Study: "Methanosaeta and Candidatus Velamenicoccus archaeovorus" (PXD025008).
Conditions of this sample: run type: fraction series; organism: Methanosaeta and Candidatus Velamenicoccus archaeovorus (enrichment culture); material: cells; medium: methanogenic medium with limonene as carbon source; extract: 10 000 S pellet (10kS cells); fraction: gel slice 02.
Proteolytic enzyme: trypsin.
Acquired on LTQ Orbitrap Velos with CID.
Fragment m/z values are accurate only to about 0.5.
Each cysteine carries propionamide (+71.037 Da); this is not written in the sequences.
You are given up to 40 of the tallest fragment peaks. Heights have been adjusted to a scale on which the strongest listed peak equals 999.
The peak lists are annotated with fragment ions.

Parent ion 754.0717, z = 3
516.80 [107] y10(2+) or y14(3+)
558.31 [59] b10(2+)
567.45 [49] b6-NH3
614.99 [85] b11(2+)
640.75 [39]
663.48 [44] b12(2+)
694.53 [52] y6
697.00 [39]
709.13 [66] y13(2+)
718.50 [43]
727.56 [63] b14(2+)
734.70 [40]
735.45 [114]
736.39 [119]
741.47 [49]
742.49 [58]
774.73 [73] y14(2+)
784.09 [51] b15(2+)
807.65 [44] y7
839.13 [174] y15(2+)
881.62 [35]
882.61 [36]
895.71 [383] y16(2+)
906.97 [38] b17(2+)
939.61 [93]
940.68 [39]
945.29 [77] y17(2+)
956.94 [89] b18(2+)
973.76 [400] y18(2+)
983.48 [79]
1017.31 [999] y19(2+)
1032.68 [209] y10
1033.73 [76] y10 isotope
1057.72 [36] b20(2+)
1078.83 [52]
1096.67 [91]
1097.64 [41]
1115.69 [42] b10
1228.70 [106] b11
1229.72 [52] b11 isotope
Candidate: NLSGVIEMDRLPGAIFVVDSK
Match confidence: confident
Competing matches: nothing close
Formula: C100H166N26O31S
Calculated mass: 2259.1933 Da
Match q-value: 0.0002
Measured neutral mass: 2259.193 Da